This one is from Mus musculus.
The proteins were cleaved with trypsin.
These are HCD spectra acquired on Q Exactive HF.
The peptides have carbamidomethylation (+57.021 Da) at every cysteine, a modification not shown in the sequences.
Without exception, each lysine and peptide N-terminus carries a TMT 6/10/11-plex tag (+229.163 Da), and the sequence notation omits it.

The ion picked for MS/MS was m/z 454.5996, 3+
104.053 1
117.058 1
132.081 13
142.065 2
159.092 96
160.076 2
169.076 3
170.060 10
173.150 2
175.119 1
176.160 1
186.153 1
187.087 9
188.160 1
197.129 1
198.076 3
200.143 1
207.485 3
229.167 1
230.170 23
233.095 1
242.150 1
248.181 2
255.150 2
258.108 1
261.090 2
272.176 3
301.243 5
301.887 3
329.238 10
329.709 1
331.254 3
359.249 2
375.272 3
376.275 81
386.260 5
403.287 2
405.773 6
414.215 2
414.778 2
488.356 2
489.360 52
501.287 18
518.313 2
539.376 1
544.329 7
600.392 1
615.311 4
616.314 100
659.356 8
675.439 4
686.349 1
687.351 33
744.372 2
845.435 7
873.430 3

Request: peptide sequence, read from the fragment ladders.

The precursor is at m/z 454.5996, its charge is 3+, and its neutral mass is 1360.777 Da.

y series, C-terminal end first, starting from the mass of water plus a proton (19.018):
y1 376.275: +357.257 = K(+229.16)
y2 489.360: +113.085 = L/I
y3 675.439: +186.079 = W
What remains between the final y ion and the whole peptide (MH+)? 686.35 = an open gap

Beginning at a proton (1.007), read the b ions from the N-terminus:
b1 329.238: +328.231 = V with the terminal +229.16
b2 386.260: +57.022 = G
b3 501.287: +115.027 = D
b4 616.314: +115.027 = D
b5 687.351: +71.037 = A
b6 873.430: +186.079 = W
How far from the last b ion to MH+ minus water? 470.34 = possibly K(+229.16) + L/I

Calculated mass 1360.776 Da; matched peptide VGDDAWIK. The masses do not tell L from I, so that choice is not read from the ladders.

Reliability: almost certain
What each peak is:
mz,ion
159.092,immonium W
230.170,cleaved tag
301.243,a1
329.238,b1
329.709,y3-NH3²⁺
359.249,y1-NH3
376.275,y1
386.260,b2
489.360,y2
501.287,b3
616.314,b4
659.356,a5
675.439,y3
687.351,b5
845.435,a6
873.430,b6